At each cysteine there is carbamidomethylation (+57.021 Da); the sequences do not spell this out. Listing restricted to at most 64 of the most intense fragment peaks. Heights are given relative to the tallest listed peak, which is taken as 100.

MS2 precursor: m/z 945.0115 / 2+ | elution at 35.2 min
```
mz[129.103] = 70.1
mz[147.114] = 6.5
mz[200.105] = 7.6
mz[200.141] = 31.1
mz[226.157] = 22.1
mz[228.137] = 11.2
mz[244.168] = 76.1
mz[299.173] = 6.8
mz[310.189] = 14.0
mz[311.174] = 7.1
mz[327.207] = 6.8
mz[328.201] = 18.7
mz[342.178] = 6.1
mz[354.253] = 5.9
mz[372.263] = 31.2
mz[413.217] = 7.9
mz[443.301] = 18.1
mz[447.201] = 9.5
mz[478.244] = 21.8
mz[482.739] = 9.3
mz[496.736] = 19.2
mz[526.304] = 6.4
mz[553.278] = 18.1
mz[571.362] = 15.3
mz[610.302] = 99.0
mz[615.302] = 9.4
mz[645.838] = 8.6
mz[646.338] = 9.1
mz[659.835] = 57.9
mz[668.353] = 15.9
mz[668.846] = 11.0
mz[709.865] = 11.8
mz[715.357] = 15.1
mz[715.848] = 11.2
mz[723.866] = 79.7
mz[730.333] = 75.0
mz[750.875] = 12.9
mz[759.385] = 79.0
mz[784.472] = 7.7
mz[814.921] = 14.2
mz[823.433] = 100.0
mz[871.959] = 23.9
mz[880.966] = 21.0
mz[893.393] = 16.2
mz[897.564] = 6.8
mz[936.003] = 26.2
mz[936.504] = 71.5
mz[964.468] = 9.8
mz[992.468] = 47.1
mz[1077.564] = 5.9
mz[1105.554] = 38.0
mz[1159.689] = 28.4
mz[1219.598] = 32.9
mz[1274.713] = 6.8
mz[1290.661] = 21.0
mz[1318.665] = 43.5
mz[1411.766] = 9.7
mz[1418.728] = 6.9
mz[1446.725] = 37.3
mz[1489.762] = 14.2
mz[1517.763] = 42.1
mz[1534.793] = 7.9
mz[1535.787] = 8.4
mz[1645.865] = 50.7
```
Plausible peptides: {"SSFRHDYVLNVQAKPK": "99%"}
Mods: none; Elemental formula: C85H133N25O24; Monoisotopic mass: 1887.9955 Da; Precursor mass error: +6.8 ppm; Matched intensity: 90%; From protein: Carbonic anhydrase 5B, mitochondrial (CA5B, Q9Y2D0); Protein positions: 294-309; Organism: Homo sapiens; Neutral mass: 1888.008 Da
Fragment assignments: b(14)^2 (823.433), b(10)^2 (610.302), b(12)^2 (723.866), b(13)^2 (759.385), y(2) (244.168), b(6) (730.333), prec-NH3^2 (936.504), y(1)-H2O (129.103), b(11)^2 (659.835), b(14) (1645.865), b(8) (992.468), b(11) (1318.665), b(13) (1517.763), b(9) (1105.554), b(12) (1446.725), b(10) (1219.598), y(3) (372.263), internal-AK (200.141), y(10) (1159.689), prec-H2O^2 (936.003), b(15)^2 (871.959), y(2)-H2O (226.157), b(4) (478.244), a(11) (1290.661), b(8)^2 (496.736), internal-QAK (328.201), y(4) (443.301), b(9)^2 (553.278), b(7) (893.393), y(5) (571.362), b(12)-NH3^2 (715.357), a(13) (1489.762), b(14)-NH3^2 (814.921), b(13)-NH3^2 (750.875), internal-LN (228.137), a(8) (964.468), y(12) (1411.766), b(5) (615.302), internal-NVQA (413.217), y(7) (784.472), internal-QA (200.105), a(12) (1418.728), y(11) (1274.713), internal-VLN (327.207), y(8) (897.564), internal-VQA (299.173), y(1) (147.114), internal-NVQ (342.178), y(3)-H2O (354.253)

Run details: Species sampled: Homo sapiens. Proteolysis: trypsin. The method of fragmentation was HCD.